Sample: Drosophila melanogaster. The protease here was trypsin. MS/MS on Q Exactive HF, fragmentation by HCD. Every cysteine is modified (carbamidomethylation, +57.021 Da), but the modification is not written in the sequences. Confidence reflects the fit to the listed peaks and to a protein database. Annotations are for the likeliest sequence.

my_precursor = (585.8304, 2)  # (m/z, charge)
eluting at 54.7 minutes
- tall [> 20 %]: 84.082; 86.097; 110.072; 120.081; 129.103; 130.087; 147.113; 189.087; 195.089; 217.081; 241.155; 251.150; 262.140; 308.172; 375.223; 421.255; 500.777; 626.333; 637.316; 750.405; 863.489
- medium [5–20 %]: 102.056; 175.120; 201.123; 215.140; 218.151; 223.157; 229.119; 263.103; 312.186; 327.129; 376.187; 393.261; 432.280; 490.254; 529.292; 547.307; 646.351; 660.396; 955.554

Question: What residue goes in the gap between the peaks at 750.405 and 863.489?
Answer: The match is leucine or isoleucine (L/I): gap 113.084, residue mass 113.084.

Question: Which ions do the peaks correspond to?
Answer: 84.08 (imm(K-NH3)) | 86.10 (imm(L/I)) | 110.07 (imm(H)) | 120.08 (imm(F)) | 129.10 (y1-H2O) | 130.09 (y1-NH3) | 147.11 (y1) | 195.09 (internal GH) | 201.12 (internal DL-CO) | 223.16 (internal HL-CO) | 229.12 (internal DL) | 251.15 (internal HL) | 262.14 (y2) | 263.10 (internal FD) | 308.17 (b3) | 375.22 (y3) | 376.19 (internal IFD) | 393.26 (a4) | 421.26 (b4) | 490.25 (y4) | 500.78 (y8(2+)) | 529.29 (y9(2+)) | 637.32 (y5) | 750.41 (y6) | 863.49 (y7)

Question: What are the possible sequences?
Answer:
  LGHLIFDLDK: 99%

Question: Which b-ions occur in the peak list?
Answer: b3 and b4.

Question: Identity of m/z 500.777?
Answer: The annotation at m/z 500.777 is y8(2+), which stands for the last 8 residues (HLIFDLDK), charge 2+.

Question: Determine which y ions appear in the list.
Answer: y1, y2, y3, y4, y5, y6, y7, y8 and y9.

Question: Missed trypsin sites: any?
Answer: The peptide contains none.